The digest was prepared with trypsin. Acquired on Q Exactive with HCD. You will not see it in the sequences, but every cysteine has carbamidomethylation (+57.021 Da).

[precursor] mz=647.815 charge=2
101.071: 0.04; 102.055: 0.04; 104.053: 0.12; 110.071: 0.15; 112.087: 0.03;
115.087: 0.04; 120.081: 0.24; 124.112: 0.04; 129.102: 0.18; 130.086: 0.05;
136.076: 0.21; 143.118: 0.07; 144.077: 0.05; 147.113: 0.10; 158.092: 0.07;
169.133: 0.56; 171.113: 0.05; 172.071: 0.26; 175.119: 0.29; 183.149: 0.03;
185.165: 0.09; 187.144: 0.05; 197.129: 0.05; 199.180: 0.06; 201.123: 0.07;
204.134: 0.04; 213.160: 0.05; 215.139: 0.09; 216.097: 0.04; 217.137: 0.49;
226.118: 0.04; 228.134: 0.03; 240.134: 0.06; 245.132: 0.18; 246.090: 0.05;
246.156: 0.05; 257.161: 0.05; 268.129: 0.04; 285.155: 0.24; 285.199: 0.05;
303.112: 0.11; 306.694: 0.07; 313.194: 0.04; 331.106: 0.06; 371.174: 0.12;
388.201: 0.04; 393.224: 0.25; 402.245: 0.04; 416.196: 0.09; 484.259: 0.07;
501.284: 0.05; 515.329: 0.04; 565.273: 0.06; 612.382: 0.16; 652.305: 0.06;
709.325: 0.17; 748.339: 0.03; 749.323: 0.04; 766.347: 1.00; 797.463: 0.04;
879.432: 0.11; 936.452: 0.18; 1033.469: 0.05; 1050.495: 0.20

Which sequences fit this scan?
LMNGIGGSGDFAR
Posterior probability: 0.99
Next best: none

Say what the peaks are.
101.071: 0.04 [?]; 102.055: 0.04 [?]; 104.053: 0.12 [Imm-M]; 110.071: 0.15 [?]; 112.087: 0.03 [Imm-R-NH3];
115.087: 0.04 [?]; 120.081: 0.24 [Imm-F]; 124.112: 0.04 [?]; 129.102: 0.18 [?]; 130.086: 0.05 [?];
136.076: 0.21 [?]; 143.118: 0.07 [internal-GI-CO]; 144.077: 0.05 [internal-NG-CO]; 147.113: 0.10 [?]; 158.092: 0.07 [y1-NH3];
169.133: 0.56 [?]; 171.113: 0.05 [internal-GI]; 172.071: 0.26 [internal-NG]; 175.119: 0.29 [y1]; 183.149: 0.03 [?];
185.165: 0.09 [?]; 187.144: 0.05 [?]; 197.129: 0.05 [?]; 199.180: 0.06 [?]; 201.123: 0.07 [?];
204.134: 0.04 [?]; 213.160: 0.05 [?]; 215.139: 0.09 [?]; 216.097: 0.04 [?]; 217.137: 0.49 [a2];
226.118: 0.04 [?]; 228.134: 0.03 [internal-GIG]; 240.134: 0.06 [?]; 245.132: 0.18 [b2]; 246.090: 0.05 [internal-MN];
246.156: 0.05 [y2]; 257.161: 0.05 [?]; 268.129: 0.04 [?]; 285.155: 0.24 [internal-NGI]; 285.199: 0.05 [?];
303.112: 0.11 [internal-MNG]; 306.694: 0.07 [?]; 313.194: 0.04 [?]; 331.106: 0.06 [?]; 371.174: 0.12 [?];
388.201: 0.04 [a4]; 393.224: 0.25 [y3]; 402.245: 0.04 [?]; 416.196: 0.09 [b4]; 484.259: 0.07 [?];
501.284: 0.05 [?]; 515.329: 0.04 [?]; 565.273: 0.06 [y5]; 612.382: 0.16 [?]; 652.305: 0.06 [y6];
709.325: 0.17 [y7]; 748.339: 0.03 [y8-H2O]; 749.323: 0.04 [y8-NH3]; 766.347: 1.00 [y8]; 797.463: 0.04 [?];
879.432: 0.11 [y9]; 936.452: 0.18 [y10]; 1033.469: 0.05 [y11-NH3]; 1050.495: 0.20 [y11]

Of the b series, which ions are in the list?
b2 and b4.